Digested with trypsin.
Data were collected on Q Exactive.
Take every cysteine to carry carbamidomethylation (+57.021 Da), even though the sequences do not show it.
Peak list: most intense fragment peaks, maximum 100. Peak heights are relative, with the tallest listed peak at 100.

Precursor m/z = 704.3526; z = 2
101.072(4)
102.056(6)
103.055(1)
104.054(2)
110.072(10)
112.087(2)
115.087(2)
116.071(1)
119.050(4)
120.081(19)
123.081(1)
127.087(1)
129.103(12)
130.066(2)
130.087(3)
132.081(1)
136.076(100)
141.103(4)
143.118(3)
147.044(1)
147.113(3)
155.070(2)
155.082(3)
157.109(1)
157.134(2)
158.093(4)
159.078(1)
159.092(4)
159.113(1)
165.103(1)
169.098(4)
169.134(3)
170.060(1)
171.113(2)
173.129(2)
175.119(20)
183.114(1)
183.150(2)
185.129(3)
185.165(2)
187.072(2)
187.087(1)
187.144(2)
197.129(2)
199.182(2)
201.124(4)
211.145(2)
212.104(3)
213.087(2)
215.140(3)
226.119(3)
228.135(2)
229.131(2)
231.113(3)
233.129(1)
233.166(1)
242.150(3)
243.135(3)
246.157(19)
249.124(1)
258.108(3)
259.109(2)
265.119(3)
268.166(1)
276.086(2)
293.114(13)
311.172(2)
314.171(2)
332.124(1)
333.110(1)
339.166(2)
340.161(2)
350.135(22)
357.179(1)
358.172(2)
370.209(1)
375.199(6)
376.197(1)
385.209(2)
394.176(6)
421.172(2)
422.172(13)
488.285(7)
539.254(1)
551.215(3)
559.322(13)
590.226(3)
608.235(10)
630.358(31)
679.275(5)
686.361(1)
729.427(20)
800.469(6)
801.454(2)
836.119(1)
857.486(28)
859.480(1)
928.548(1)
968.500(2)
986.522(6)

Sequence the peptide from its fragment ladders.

Precursor m/z 704.3526 at 2+ works out to 1406.691 Da neutral mass.

y ions, from the C-terminus, starting at water plus a proton (19.018):
y1 175.119: +156.101 = R
y2 246.157: +71.038 = A
y3 375.199: +129.042 = E
y4 488.285: +113.086 = L/I
y5 559.322: +71.037 = A
y6 630.358: +71.036 = A
y7 729.427: +99.069 = V
y8 800.469: +71.042 = A
y9 857.486: +57.017 = G
y10 986.522: +129.036 = E
From the final y ion to the full peptide (MH+): 421.18 = an unresolved gap

b series (read from the N-terminus; start 1.007, a proton):
b2 259.109: +258.102 = perhaps E + E
b3 422.172: +163.063 = Y
b4 551.215: +129.043 = E
b5 608.235: +57.020 = G
b6 679.275: +71.040 = A

These steps get as far as [gap 258.102]YEGAVAALEAR, leaving the gaps open. L stands for leucine or isoleucine, which have the same mass.

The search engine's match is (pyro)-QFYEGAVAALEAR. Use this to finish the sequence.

(pyro)-QF weighs 258.100, for the gap of 258.102.
The peptide's calculated mass is 1406.683 Da.

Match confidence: 0.99
Peaks accounted for: imm(Q) at 101.07 | imm(E) at 102.06 | imm(R-NH3) at 112.09 | imm(F) at 120.08 | imm(Y) at 136.08 | int. AV-CO at 143.12 | y1-H2O at 157.11 | int. AL-CO at 157.13 | y1-NH3 at 158.09 | int. EG-CO at 159.08 | int. AV at 171.11 | y1 at 175.12 | int. AL at 185.13 | int. EG at 187.07 | int. LE-CO at 215.14 | int. GAV at 228.14 | y2-NH3 at 229.13 | a2 at 231.11 | int. AVA at 242.15 | int. LE at 243.14 | y2 at 246.16 | int. EGA at 258.11 | b2 at 259.11 | int. YE-CO at 265.12 | int. YE at 293.11 | int. ALE at 314.17 | int. YEG-H2O at 332.12 | int. YEG at 350.14 | int. EGAV at 357.18 | y3-NH3 at 358.17 | y3 at 375.20 | int. AALE at 385.21 | a3 at 394.18 | int. YEGA at 421.17 | b3 at 422.17 | y4 at 488.29 | b4 at 551.22 | y5 at 559.32 | b5-H2O at 590.23 | b5 at 608.24 | y6 at 630.36 | b6 at 679.28 | y7 at 729.43 | y8 at 800.47 | y9 at 857.49 | y10 at 986.52